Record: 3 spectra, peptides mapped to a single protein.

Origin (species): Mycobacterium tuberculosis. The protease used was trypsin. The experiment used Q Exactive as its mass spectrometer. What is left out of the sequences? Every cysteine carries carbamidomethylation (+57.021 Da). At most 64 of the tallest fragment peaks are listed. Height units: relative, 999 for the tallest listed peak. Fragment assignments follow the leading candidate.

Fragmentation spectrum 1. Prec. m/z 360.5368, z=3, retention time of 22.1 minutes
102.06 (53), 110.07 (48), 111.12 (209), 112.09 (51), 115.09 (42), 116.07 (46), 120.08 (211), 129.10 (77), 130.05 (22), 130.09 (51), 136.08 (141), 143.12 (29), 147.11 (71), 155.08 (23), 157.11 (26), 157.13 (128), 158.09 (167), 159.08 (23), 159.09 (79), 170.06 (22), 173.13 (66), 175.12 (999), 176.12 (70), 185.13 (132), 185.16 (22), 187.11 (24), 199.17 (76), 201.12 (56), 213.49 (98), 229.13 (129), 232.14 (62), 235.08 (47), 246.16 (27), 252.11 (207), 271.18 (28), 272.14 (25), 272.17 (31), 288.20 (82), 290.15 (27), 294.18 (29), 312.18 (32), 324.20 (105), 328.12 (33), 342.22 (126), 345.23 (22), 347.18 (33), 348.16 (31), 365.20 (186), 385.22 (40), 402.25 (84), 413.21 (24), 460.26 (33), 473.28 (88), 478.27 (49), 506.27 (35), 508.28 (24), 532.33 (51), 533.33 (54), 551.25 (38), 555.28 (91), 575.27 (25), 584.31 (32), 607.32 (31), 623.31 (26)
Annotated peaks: 102.06 immonium E, 110.07 immonium H, 112.09 immonium R-NH3, 157.11 y_1-H2O, 158.09 y_1-NH3, 175.12 y_1, 176.12 y_1 iso1, 235.08 b_2-NH3, 252.11 b_2, 271.18 y_2-NH3, 288.20 y_2, 347.18 b_3-H2O, 348.16 b_3-NH3, 365.20 b_3, 385.22 y_3-NH3, 402.25 y_3, 460.26 b_4-H2O, 473.28 y_4, 478.27 b_4, 584.31 y_5-H2O, 607.32 b_5
Peptide call: NHLLEANLR - 0.99

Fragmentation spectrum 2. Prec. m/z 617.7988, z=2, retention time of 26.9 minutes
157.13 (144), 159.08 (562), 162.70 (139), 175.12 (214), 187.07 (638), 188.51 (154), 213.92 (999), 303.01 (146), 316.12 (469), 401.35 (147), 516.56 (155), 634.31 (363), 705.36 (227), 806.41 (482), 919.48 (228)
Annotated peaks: 159.08 a_2, 175.12 y_1, 187.07 b_2, 316.12 b_3, 634.31 y_6, 705.36 y_7, 806.41 y_8, 919.48 y_9
Peptide call: DAELTASADSVR - 0.99

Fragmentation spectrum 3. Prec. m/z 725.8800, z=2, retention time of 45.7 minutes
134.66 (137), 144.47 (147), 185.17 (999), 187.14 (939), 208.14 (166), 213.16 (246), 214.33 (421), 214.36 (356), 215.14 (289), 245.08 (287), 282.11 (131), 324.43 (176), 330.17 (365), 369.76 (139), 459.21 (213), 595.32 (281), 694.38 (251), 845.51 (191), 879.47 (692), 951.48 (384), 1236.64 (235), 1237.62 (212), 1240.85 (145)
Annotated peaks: 187.14 a_2, 215.14 b_2, 245.08 internal DE, 330.17 b_3, 459.21 b_4, 595.32 y_5, 694.38 y_6, 879.47 y_8, 1236.64 y_11
Peptide call: TLDEIGQVYGVTR - 0.99

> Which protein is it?
RNA polymerase sigma factor SigA (sigA, P9WGI1).

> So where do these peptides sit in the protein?
DAELTASADSVR (218-229), NHLLEANLR (293-301), TLDEIGQVYGVTR (488-500).

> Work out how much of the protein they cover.
6%, that is 34 of 528 residues.